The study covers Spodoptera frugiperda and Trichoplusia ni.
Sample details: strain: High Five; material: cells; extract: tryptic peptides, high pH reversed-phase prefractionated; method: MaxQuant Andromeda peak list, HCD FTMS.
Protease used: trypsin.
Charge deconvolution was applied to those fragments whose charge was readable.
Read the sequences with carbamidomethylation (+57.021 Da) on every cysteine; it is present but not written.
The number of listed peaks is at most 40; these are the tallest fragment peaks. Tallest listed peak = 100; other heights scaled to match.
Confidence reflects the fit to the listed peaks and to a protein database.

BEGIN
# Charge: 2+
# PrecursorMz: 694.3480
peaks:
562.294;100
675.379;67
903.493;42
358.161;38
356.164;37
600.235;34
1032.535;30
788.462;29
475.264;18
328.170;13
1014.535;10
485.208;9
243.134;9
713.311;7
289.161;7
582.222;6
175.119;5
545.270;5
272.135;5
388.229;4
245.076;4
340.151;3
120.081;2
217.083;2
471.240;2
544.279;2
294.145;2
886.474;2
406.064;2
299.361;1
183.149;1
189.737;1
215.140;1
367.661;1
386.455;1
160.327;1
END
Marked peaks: 175.119 [y1], 215.140 [int(IE-CO)], 217.083 [int(ED-CO)], 243.134 [int(IE)], 245.076 [int(ED)], 272.135 [y2-NH3], 289.161 [y2], 328.170 [a3], 340.151 [int(IED-H2O)], 356.164 [b3], 358.161 [int(IED)], 388.229 [y3], 475.264 [y4], 485.208 [b4], 544.279 [y5-H2O], 545.270 [y5-NH3], 562.294 [y5], 582.222 [b5-H2O], 600.235 [b5], 675.379 [y6], 713.311 [b6], 788.462 [y7], 886.474 [y8-NH3], 903.493 [y8], 1014.535 [y9-H2O], 1032.535 [y9]
Matches:
#1 (pyro)-QMIEDLISSVNR, 99%
Elemental formula: C58H98N16O21S
Precursor error: +0.1 ppm
Matched intensity: 97%
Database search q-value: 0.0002
Neutral mass: 1386.681 Da